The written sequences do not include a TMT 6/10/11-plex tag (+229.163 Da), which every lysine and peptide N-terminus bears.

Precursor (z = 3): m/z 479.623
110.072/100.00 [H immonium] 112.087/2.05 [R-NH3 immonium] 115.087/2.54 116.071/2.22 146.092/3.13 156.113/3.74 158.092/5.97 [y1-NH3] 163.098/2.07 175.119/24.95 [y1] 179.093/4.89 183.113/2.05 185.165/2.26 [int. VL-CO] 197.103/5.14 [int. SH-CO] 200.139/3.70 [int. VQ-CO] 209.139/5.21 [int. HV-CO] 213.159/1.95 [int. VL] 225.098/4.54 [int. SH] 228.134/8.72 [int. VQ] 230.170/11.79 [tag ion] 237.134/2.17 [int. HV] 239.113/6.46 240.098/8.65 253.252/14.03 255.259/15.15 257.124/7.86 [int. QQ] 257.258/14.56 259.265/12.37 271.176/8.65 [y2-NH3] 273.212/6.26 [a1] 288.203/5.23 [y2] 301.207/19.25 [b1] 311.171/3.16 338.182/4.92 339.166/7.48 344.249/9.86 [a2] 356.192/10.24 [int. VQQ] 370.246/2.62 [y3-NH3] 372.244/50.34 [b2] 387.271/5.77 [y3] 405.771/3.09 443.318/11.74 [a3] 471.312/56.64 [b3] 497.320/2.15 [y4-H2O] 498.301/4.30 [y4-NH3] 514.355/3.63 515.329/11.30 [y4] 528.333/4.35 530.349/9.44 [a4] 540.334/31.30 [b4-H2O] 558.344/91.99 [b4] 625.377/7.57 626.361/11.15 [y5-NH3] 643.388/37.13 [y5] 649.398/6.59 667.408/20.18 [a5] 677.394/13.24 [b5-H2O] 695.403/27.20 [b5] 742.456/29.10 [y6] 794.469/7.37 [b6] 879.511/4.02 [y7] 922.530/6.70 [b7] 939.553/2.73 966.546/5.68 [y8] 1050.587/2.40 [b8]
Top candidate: AAVSHVQQVLR
Confidence: confident
Share of listed intensity explained: 84%
Bonds covered: 10 of 10

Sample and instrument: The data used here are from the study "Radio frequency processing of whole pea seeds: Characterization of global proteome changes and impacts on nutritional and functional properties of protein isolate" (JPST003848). The sample was taken from Lathyrus oleraceus subsp. oleraceus. Sample details: material: seed protein isolate. The digestion used trypsin. The instrument in this experiment was Q Exactive.